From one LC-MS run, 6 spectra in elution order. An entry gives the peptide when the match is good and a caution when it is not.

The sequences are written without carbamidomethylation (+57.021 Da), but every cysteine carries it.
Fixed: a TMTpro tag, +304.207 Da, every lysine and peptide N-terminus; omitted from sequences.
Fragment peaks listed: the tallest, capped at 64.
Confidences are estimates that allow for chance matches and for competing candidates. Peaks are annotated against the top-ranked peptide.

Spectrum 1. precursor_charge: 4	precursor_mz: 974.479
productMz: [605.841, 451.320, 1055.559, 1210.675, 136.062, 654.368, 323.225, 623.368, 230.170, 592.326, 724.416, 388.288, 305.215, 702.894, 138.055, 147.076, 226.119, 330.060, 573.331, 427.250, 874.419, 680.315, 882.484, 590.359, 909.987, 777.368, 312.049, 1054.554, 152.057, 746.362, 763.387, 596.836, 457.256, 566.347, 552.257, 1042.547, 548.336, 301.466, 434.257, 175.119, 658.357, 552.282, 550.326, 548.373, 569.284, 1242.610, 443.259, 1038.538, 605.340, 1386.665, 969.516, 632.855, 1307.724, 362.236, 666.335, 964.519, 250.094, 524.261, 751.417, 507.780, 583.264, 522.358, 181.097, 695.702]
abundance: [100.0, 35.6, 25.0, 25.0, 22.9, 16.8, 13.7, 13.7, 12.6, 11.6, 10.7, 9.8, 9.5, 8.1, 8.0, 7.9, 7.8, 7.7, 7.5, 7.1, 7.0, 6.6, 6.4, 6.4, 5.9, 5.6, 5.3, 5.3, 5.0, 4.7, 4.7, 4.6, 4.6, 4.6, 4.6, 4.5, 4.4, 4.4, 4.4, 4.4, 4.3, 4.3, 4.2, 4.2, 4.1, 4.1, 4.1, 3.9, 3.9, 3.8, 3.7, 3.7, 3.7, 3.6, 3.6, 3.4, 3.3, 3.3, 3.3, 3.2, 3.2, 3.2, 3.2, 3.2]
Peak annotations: 605.841 is b8-H3PO4++ | 451.320 is y1 | 1210.675 is b8-H3PO4 | 654.368 is b9-H3PO4++ | 623.368 is y3 | 724.416 is y4 | 305.215 is tag ion | 702.894 is b10-H3PO4++ | 226.119 is internal QP | 573.331 is b2-NH3 | 680.315 is internal PPYGHQ | 882.484 is y6 | 590.359 is b2 | 909.987 is b14-H3PO4++ | 457.256 is b5++ | 566.347 is y2 | 552.257 is internal PPYGH | 1042.547 is b16-H3PO4++ | 548.336 is y2-H2O | 434.257 is b1 | 552.282 is internal PPPPY | 1242.610 is y10 | 1038.538 is y8-H2O | 1386.665 is y12 | 969.516 is y7 | 1307.724 is b9-H3PO4 | 751.417 is b11-H3PO4++ | 583.264 is internal PYGHQ
Proposed peptide: ERPPET(+79.97)LTPPPPYGHQPQTGSGESSGTTGDK isolated at M+1
Match probability: 90%
Other contenders: none
Modified residues: phosphorylation on T6; Explained intensity: 57%; Bond coverage: 11 of 30

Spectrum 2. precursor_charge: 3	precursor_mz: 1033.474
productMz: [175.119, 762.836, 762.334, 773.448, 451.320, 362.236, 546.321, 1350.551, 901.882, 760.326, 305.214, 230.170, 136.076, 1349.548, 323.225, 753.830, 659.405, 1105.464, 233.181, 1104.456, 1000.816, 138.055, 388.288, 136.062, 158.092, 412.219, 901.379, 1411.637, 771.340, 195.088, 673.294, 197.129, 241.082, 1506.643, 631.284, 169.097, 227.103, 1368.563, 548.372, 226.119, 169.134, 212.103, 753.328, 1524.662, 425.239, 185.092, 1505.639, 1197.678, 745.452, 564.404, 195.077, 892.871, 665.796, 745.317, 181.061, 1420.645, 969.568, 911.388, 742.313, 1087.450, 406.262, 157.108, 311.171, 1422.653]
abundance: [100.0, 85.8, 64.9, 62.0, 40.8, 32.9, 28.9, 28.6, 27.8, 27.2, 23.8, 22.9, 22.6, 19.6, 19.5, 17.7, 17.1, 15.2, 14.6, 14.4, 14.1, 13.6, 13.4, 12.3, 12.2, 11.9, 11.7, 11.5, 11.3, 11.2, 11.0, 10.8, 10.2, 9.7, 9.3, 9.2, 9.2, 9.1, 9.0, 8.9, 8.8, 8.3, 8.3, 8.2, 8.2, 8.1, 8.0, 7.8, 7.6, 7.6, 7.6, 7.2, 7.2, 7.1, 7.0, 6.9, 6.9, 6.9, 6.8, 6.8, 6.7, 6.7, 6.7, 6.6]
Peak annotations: 175.119 is y1 | 762.836 is y13-H3PO4++ 13C | 762.334 is y13-H3PO4++ | 773.448 is b5 | 362.236 is b1 | 546.321 is b3 | 901.882 is y15-H3PO4++ 13C | 760.326 is y6 | 305.214 is tag ion | 136.076 is Imm-Y | 659.405 is b4 | 1105.464 is y9 13C | 1104.456 is y9 | 158.092 is y1-NH3 | 412.219 is internal PSLN | 901.379 is y15-H3PO4++ | 195.088 is internal HG | 673.294 is y5 | 197.129 is internal PV | 169.134 is internal PV-CO | 212.103 is internal NP | 425.239 is internal PVLD | 185.092 is internal PS | 1197.678 is b9 | 745.452 is a5 | 969.568 is b7 | 742.313 is y6-H2O | 157.108 is y1-H2O | 311.171 is internal NPV
Proposed peptide: GPSLNPVLDYDHGS(+79.97)RSQESGYYDR isolated at M+2
Match probability: 80%
Other contenders: none

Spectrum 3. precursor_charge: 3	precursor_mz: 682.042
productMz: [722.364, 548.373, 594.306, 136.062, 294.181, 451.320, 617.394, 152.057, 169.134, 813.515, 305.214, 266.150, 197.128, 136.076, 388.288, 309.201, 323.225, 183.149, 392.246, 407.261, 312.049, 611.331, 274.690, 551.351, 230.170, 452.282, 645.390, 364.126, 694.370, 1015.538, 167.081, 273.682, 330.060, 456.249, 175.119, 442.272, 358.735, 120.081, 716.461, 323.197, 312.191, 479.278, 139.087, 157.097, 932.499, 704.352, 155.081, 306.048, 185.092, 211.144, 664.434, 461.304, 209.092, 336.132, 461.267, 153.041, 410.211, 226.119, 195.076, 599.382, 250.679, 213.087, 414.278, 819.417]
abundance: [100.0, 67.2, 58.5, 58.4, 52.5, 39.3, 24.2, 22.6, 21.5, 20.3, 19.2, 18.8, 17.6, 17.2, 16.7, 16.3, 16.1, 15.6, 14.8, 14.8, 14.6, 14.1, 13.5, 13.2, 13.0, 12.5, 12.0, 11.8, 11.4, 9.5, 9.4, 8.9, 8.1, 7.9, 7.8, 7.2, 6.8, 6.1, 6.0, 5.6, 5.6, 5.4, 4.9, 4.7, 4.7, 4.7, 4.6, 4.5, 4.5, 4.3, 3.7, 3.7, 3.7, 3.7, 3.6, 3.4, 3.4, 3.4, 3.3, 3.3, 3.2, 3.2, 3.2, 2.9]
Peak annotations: 548.373 is y2 | 451.320 is y1 | 617.394 is y3-H3PO4 | 813.515 is y5-H3PO4 | 305.214 is tag ion | 309.201 is y3-H3PO4++ | 407.261 is y5-H3PO4++ | 274.690 is y2++ | 364.126 is internal PVS(+79.97) | 456.249 is y5++ | 358.735 is y4-H3PO4++ | 716.461 is y4-H3PO4
Proposed peptide: VKS(+79.97)EPVS(+79.97)PK isolated at M+1
Match probability: 99%
Other contenders: none
Modified residues: phosphorylation on S3 and phosphorylation on S7; Explained intensity: 27%; Bond coverage: 3 of 8

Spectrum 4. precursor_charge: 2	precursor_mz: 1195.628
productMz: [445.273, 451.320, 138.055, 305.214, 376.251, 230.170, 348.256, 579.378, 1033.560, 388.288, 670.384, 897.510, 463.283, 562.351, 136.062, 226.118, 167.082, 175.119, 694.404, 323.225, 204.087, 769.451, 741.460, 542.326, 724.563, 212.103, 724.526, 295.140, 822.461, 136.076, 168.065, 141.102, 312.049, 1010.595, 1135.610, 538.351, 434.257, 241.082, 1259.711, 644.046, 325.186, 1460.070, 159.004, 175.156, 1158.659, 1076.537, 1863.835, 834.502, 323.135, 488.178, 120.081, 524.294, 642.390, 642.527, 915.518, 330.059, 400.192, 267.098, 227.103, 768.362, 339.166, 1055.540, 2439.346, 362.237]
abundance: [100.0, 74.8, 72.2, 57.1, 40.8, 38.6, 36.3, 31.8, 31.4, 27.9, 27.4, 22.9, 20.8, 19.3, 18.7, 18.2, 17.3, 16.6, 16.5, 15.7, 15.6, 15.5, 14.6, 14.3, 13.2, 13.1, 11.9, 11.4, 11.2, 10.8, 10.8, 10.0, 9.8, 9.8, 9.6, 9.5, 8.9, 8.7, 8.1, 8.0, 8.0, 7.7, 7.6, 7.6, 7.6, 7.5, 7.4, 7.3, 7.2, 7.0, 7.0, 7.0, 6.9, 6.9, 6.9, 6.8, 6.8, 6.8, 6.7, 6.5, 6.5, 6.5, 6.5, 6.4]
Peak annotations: 445.273 is b2-H3PO4 | 451.320 is y1 | 305.214 is tag ion | 376.251 is b1 | 348.256 is a1 | 579.378 is y2 | 1033.560 is y7 | 670.384 is b4-H3PO4 | 897.510 is b6-H3PO4 | 562.351 is y2-NH3 | 226.118 is internal PQ | 694.404 is y3 | 769.451 is b5-H3PO4 | 542.326 is b3-H3PO4 | 212.103 is internal PN | 822.461 is y5 | 1010.595 is b7-H3PO4 | 325.186 is internal PQV | 120.081 is Imm-F | 768.362 is b4
Proposed peptide: AS(+79.97)PQVQLFTPNGADQK isolated at M+1
Match probability: 95%
Other contenders: none
Modified residues: phosphorylation on S2; Explained intensity: 51%; Bond coverage: 7 of 15

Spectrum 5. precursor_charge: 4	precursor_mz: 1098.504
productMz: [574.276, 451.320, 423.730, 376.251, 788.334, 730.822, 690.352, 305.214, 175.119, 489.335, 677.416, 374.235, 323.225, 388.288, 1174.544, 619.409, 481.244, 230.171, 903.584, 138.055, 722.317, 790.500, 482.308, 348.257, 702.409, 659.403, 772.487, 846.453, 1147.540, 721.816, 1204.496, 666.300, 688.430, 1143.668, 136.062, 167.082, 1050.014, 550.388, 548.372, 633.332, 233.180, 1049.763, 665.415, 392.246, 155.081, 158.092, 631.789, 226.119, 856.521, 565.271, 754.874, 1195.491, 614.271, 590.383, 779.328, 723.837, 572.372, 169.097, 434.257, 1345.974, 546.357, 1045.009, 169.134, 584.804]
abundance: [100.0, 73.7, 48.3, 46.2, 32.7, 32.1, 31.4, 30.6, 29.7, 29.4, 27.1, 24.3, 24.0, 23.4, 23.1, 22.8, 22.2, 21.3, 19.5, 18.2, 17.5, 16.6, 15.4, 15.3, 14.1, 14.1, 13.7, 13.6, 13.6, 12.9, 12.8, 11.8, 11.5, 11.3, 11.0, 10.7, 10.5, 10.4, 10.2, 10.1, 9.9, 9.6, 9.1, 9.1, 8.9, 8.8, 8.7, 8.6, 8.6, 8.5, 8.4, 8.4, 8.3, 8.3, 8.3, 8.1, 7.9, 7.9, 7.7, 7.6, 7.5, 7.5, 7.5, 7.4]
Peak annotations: 574.276 is y12++ | 423.730 is y9++ | 376.251 is b1 | 730.822 is y15-H3PO4++ | 690.352 is y8 | 305.214 is tag ion | 175.119 is y1 | 489.335 is b2 | 677.416 is b4 | 481.244 is y10++ | 903.584 is b6 | 790.500 is b5 | 348.257 is a1 | 659.403 is b4-H2O | 772.487 is b5-H2O | 846.453 is y9 | 1147.540 is y12 | 666.300 is y14-H3PO4++ | 1143.668 is b10-H3PO4 | 633.332 is y7 | 158.092 is y1-NH3 | 631.789 is y13++ | 565.271 is y12-H2O++ | 590.383 is b3 | 572.372 is b3-H2O
Proposed peptide: AITSLLGGGS(+79.97)PKNNTAADTEDEES(+79.97)DGEDRGGGTSGVR isolated at M+2
Match probability: 80%
Other contenders: none

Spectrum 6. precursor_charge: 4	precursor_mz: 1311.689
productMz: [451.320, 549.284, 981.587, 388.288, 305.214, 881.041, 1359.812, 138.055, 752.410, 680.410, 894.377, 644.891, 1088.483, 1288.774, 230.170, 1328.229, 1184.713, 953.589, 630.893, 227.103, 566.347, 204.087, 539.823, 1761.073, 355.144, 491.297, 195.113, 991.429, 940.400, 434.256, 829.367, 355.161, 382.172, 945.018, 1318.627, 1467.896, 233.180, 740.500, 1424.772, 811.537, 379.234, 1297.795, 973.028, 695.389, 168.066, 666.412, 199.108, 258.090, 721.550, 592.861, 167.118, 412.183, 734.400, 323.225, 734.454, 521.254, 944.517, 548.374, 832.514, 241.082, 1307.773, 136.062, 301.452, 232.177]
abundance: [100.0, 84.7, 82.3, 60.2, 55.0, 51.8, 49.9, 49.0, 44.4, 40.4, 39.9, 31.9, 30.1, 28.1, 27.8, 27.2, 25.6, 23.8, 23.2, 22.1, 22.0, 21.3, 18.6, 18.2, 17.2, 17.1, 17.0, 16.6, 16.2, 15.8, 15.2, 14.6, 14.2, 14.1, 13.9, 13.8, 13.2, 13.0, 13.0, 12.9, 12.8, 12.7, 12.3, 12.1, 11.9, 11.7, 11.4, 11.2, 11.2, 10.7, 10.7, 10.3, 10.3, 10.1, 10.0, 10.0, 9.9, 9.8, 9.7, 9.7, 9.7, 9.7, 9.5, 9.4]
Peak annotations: 451.320 is y1 | 549.284 is b2 | 981.587 is b3 | 305.214 is tag ion | 881.041 is y11++ | 752.410 is y4 | 1184.713 is y5 | 953.589 is a3 | 1761.073 is y11 | 355.144 is internal PCP | 491.297 is b3++ | 434.256 is b1 | 355.161 is internal PEQ | 1467.896 is y8 | 379.234 is internal LPAP | 1297.795 is y6 | 695.389 is y3 | 592.861 is y5++ | 412.183 is internal GPEQ | 734.400 is y4-H2O | 734.454 is y8++ | 832.514 is y10++
Proposed peptide: EDKVPM(+15.99)AGVGGTEGPEQLPAPCPSQTGS(+79.97)PPVGLIKGDEK isolated at M+1
Match probability: 40%
Other contenders: EDKVPM(+15.99)AGVGGTEGPEQLPAPCPS(+79.97)QTGSPPVGLIKGDEK isolated at M+1 10%; EDKVPM(+15.99)AGVGGT(+79.97)EGPEQLPAPCPSQTGSPPVGLIKGDEK isolated at M+1 10%; EDKVPM(+15.99)AGVGGTEGPEQLPAPCPSQT(+79.97)GSPPVGLIKGDEK isolated at M+1 5%

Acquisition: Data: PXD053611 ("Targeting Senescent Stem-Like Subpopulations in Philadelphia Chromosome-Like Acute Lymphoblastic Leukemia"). Species sampled: Mus musculus. The study looks for mechanisms of therapeutic escape in CRLF2-rearranged Ph-like acute lymphoblastic leukemia patient-derived xenografts treated in vivo with the JAK inhibitor ruxolitinib. Leukemia cells harvested at five treatment timepoints from two xenograft models were combined in one TMT16 phosphoproteomics pool. The pool was fractionated, and each run is one fraction. Experimental condition: run type: fraction series; material: leukemia cells from xenograft; health: CRLF2-rearranged Ph-like B-cell acute lymphoblastic leukemia; treatment: ruxolitinib in vivo; extract: TiO2 phosphopeptide enrichment; mixed channels: ruxolitinib 0, 3, 7, 28, 56 days in two xenograft models; fraction: 2. Peptides were generated by digestion with trypsin. Spectra were acquired by HCD fragmentation; the instrument was Q Exactive HF.